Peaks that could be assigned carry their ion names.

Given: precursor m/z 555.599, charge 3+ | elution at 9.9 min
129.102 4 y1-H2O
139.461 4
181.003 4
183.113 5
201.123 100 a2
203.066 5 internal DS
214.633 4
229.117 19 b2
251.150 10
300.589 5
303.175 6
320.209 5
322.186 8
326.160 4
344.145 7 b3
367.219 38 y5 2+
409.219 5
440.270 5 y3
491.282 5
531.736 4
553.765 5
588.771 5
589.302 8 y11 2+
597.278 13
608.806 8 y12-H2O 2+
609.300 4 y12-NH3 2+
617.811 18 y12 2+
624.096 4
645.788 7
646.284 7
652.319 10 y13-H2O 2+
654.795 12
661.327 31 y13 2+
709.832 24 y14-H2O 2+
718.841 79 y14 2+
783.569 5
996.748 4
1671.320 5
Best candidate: DIDSGGGSAGDHRHRK [90%]
PTMs: none
Formula: C65H105N27O25
Calculated monoisotopic mass: 1663.7775 Da
Intensity explained: 73%
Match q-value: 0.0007
Species: Trichoplusia ni
Neutral mass: 1663.775 Da
Order not shown by the fragments: D1-I2, G6-D11, H12-R13, H14-K16

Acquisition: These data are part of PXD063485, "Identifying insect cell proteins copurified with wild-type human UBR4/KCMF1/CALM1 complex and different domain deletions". The sample was sourced from Trichoplusia ni. Sample conditions: strain: High Five cells; material: purified recombinant human UBR4/KCMF1/CALM1 complex with copurified insect proteins; extract: HisTrap affinity and size-exclusion purification. Proteins were subjected to digestion with trypsin. The peptide ions were fragmented by HCD; the mass spectrometer was Orbitrap Exploris 480.